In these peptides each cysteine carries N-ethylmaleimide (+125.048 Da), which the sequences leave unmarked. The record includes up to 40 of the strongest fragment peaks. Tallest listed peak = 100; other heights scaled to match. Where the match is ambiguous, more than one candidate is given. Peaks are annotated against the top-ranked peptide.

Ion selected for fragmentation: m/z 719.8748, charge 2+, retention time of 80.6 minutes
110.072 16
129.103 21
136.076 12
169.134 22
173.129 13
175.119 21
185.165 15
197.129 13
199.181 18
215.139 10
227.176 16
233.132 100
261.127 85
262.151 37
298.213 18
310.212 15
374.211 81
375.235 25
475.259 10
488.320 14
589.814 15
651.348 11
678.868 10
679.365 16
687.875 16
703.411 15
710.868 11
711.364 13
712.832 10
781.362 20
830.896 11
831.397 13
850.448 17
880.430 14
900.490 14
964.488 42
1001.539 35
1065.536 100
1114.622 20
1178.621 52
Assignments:
175.119: y1
262.151: y2
375.235: y3
488.320: y4
703.411: y6
850.448: y7
964.488: y8
1065.536: y9
1178.621: y10
589.814: y10 2+
261.127: b2
374.211: b3
475.259: b4
900.490: y8-CH4SO
1001.539: y9-CH4SO
1114.622: y10-CH4SO
197.129: b2-CH4SO
310.212: b3-CH4SO
233.132: a2
687.875: precursor-CH4SO 2+
710.868: precursor-H2O 2+
711.364: precursor-NH3 2+
199.181: internal-LL-CO
215.139: internal-LT
227.176: internal-LL
Possible identities:
- M(ox)LLTNM(ox)NTLLSR	confident, 99%
Modifications: oxidation on M1 and oxidation on M6
Elemental formula: C59H107N17O20S2
Calculated mass: 1437.7320 Da
Mass error: +2.1 ppm
Bond coverage: 9 of 11
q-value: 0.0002
Organism: Drosophila melanogaster

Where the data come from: The sample material stems from Drosophila melanogaster. Sample conditions: strain: S2R+; material: cells; silac mix: Hakai knockdown (heavy) vs lacZ control knockdown (light), forward. Cleaved with trypsin. Acquisition: HCD on Q Exactive Plus.